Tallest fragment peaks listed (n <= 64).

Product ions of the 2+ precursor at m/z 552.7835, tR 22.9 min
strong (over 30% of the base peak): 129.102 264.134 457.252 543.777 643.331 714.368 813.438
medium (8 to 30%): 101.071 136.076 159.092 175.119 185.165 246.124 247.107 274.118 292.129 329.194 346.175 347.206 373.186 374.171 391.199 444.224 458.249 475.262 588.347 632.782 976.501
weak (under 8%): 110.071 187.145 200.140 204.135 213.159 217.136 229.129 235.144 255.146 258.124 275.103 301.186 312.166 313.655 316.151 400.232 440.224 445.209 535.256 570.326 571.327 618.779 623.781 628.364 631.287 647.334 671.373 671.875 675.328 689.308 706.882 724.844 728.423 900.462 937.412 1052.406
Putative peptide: QYVAWGAGPR
Estimated confidence: 0.99
Molecular formula: C51H73N15O13; Theoretical neutral mass: 1103.5512 Da; Backbone bonds with an ion: 8 of 9; Protein: ATPase associated with various cellular activities AAA_3 (Amuc_2119, B2UPQ0); Taxon: Akkermansia muciniphila; Residues whose order the peaks leave open: G8-P9
Fragment assignments: 101.07 [a1]; 136.08 [imm(Y)]; 159.09 [imm(W)]; 175.12 [y1]; 229.13 [y5++]; 255.15 [y2-NH3]; 258.12 [internal AW]; 264.13 [a2]; 274.12 [b2-H2O]; 275.10 [b2-NH3]; 292.13 [b2]; 312.17 [y3-NH3]; 313.66 [y6-NH3++]; 329.19 [y3]; 373.19 [b3-H2O]; 374.17 [b3-NH3]; 391.20 [b3]; 400.23 [y4]; 440.22 [y5-NH3]; 444.22 [b4-H2O]; 445.21 [b4-NH3]; 457.25 [y5]; 543.78 [prec-H2O++]; 631.29 [b5-NH3]; 643.33 [y6]; 714.37 [y7]; 813.44 [y8]; 976.50 [y9]

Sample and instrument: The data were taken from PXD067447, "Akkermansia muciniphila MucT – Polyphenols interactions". The analysed material came from Akkermansia muciniphila ATCC BAA-835. Sample details: strain: MucT (ATCC BAA-835); material: cells; medium: basal medium; treatment: vehicle control; time: 21 h. Digestion protease: trypsin. Recorded with HCD fragmentation (instrument: Orbitrap Exploris 480).